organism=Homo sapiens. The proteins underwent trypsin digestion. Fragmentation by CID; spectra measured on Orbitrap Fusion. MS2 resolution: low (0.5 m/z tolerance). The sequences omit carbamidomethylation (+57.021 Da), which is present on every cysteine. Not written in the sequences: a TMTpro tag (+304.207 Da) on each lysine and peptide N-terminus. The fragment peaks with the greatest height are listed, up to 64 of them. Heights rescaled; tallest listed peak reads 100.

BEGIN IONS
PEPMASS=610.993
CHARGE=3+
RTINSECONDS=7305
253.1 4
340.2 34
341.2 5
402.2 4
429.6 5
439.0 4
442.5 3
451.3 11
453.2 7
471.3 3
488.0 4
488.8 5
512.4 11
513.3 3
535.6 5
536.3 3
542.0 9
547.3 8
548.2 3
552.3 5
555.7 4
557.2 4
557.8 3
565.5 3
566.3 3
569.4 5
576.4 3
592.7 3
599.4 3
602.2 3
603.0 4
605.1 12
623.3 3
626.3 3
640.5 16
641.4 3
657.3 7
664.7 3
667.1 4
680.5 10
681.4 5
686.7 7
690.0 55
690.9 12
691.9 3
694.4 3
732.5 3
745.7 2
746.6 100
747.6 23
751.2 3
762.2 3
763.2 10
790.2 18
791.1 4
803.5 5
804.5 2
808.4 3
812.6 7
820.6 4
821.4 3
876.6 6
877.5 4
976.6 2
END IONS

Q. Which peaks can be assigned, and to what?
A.
253.1  y2 +PH
340.2  y3 +S
453.2  y4 +I
552.3  y5 +V
623.3  y6 +A
680.5  y7 +G
808.4  y8 +Q
876.6  b6
512.4  b7^2+ +F
640.5  b10^2+ +QGA
690.0  b11^2+ +V
746.6  b12^2+ +I
790.2  b13^2+ +S
681.4  y7 M+1
877.5  b6 M+1

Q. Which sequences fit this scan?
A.
  LDNASAFQGAVISPH [very strong, 99%]

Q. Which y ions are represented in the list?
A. y2, y3, y4, y5, y6, y7 and y8.

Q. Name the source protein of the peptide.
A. Pyruvate carboxylase, mitochondrial (PC, P11498), residues 407 to 421.

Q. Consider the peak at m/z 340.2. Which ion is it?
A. Ion: y3. m/z: 340.2. Corresponds to the last 3 residues (SPH), charge 1+.

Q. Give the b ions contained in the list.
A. b6, b7, b10, b11, b12 and b13.